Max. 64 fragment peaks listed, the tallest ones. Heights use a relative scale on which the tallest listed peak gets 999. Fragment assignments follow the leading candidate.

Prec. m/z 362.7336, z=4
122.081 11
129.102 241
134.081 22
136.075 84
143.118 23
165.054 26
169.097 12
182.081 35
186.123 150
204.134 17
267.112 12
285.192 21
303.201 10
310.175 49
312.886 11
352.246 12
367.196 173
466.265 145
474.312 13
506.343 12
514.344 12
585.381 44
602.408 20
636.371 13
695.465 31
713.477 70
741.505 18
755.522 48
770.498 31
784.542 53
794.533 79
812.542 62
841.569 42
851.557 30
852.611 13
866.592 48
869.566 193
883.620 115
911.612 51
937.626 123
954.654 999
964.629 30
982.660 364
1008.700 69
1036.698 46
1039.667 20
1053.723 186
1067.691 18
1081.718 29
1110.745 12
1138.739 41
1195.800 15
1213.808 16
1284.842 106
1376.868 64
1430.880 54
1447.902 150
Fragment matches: 136.08 is immonium Y; 182.08 is y1; 285.19 is internal KVG; 310.18 is y2; 367.20 is y3; 466.27 is y4; 514.34 is internal KRTK; 585.38 is b5; 636.37 is y6; 695.47 is b6-H2O; 713.48 is b6; 794.53 is b7-H2O; 812.54 is b7; 841.57 is a8; 851.56 is b8-H2O; 869.57 is b8; 1053.72 is a10; 1081.72 is b10; 1110.75 is a11; 1138.74 is b11; 1376.87 is y12; 1447.90 is p
Likeliest peptide: AKRTKKVGIVGKY [99%]
Mods: none | Elemental formula: C66H118N20O16 | Monoisotopic mass: 1446.9035 Da | Precursor mass error: +1.3 ppm | Explained intensity: 36% | Cleavages seen: 9 of 12 | Observed mass: 1446.905 Da

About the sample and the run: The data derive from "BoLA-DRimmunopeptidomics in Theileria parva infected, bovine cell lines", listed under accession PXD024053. Sample: Bos taurus. Immunopeptidomics of Theileria parva-infected bovine lymphocyte cell lines with defined BoLA genotypes, to identify parasite peptides presented by BoLA-I and BoLA-DR as candidate T-cell antigens. These runs hold BoLA-DR (ILA-21) eluted peptides from individual cell lines, split into pooled odd and even HPLC fractions. Protease digestion: not performed.